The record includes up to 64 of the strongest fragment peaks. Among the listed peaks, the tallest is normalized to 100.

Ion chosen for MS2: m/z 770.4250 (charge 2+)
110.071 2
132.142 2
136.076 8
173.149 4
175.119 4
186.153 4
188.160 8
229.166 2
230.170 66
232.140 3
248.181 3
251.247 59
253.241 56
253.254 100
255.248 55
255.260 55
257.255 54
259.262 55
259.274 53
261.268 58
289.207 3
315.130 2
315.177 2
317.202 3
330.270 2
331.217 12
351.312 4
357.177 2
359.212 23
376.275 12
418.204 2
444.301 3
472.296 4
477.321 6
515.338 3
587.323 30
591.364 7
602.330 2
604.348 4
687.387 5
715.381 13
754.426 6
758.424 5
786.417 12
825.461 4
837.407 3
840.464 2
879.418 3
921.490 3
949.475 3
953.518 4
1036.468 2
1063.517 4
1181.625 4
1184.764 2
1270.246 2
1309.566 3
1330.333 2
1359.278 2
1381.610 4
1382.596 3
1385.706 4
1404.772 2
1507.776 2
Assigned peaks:
376.275	y1
477.321	y2
591.364	y3
754.426	y4
825.461	y5
953.518	y6
1181.625	y8
359.212	b1
472.296	b2
587.323	b3
715.381	b4
786.417	b5
949.475	b6
1063.517	b7
331.217	a1
444.301	a2
687.387	a4
758.424	a5
921.490	a6
136.076	imm Y
230.170	tag ion
Proposed sequence: [TMT6plex]-ELDQAYNTK[TMT6plex] - high
Theoretical neutral mass: 1538.8346 Da
Error: +0.5 ppm
Backbone bonds with an ion: 8 of 8
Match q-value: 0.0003
From protein: Tripartite motif-containing protein 2/3 (MGAL_10B036436, A0A8B6EG28)
Species: Mytilus galloprovincialis
Order not shown by the fragments: none

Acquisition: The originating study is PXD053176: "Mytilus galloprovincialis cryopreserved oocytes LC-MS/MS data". Species sampled: Mytilus galloprovincialis. Sample conditions: material: oocytes; multiplexed conditions: seawater control, DMSO 1.5 M, ethylene glycol 1.5 M, each cryoprotectant with flash freezing or monitored slow freezing; fraction: 3. The proteins had been digested by trypsin. Instrument for these spectra: LTQ Orbitrap Elite.